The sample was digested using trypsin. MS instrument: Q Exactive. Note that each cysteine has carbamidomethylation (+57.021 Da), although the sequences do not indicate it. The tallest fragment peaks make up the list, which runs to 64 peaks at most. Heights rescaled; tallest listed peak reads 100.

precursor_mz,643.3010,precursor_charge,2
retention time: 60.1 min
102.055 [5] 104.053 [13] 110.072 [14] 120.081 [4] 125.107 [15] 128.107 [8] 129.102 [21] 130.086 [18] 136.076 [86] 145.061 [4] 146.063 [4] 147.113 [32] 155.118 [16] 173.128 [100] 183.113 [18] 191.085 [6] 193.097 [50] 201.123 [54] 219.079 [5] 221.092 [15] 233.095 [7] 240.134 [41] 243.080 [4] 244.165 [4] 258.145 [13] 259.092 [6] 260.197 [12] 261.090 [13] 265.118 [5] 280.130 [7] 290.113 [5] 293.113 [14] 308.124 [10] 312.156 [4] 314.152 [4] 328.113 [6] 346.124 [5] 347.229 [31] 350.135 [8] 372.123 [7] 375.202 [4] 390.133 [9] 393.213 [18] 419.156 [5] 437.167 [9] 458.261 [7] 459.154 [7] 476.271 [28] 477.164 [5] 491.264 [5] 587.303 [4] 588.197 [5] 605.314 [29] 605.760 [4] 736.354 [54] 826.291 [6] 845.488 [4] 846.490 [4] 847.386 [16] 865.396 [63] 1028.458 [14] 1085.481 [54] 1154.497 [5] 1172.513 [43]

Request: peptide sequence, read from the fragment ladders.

Precursor m/z 643.3010 at 2+ works out to 1284.587 Da neutral mass.

y ions, from the C-terminus, starting at water plus a proton (19.018):
y1 147.113: +128.095 = K
y2 260.197: +113.084 = L/I
y3 347.229: +87.032 = S
y4 476.271: +129.042 = E
y5 605.314: +129.043 = E
y6 736.354: +131.040 = M
y7 865.396: +129.042 = E
y8 1028.458: +163.062 = Y
y9 1085.481: +57.023 = G
y10 1172.513: +87.032 = S
Last y -> MH+ (whole peptide): 113.08 = L/I

The b ladder begins at 1.007 (a proton) and is read from the N-terminus:
b2 201.123: +200.116 = possibly L/I + S, or T + V
b3 258.145: +57.022 = G

The matched sequence, LSGYEMEESIK, has a theoretical mass of 1284.591 Da. The mass differences alone cannot distinguish L from I.

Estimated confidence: very high, 99%
Fragment ions: 102.055 [imm E]; 104.053 [imm M]; 129.102 [y1-H2O]; 130.086 [y1-NH3]; 136.076 [imm Y]; 145.061 [SG internal]; 147.113 [y1]; 173.128 [a2]; 183.113 [b2-H2O]; 193.097 [GY-CO internal]; 201.123 [b2]; 221.092 [GY internal]; 233.095 [EM-CO internal]; 240.134 [b3-H2O]; 243.080 [EM-H2O internal]; 258.145 [b3]; 259.092 [EE internal]; 260.197 [y2]; 261.090 [EM internal]; 265.118 [YE-CO internal]; 290.113 [SGY-H2O internal]; 293.113 [YE internal]; 308.124 [SGY internal]; 328.113 [EES-H2O internal]; 346.124 [EES internal]; 347.229 [y3]; 350.135 [GYE internal]; 372.123 [EME-H2O internal]; 390.133 [EME internal]; 437.167 [SGYE internal]; 458.261 [y4-H2O]; 476.271 [y4]; 477.164 [MEES internal]; 587.303 [y5-H2O]; 605.314 [y5]; 736.354 [y6]; 847.386 [y7-H2O]; 865.396 [y7]; 1028.458 [y8]; 1085.481 [y9]; 1154.497 [y10-H2O]; 1172.513 [y10]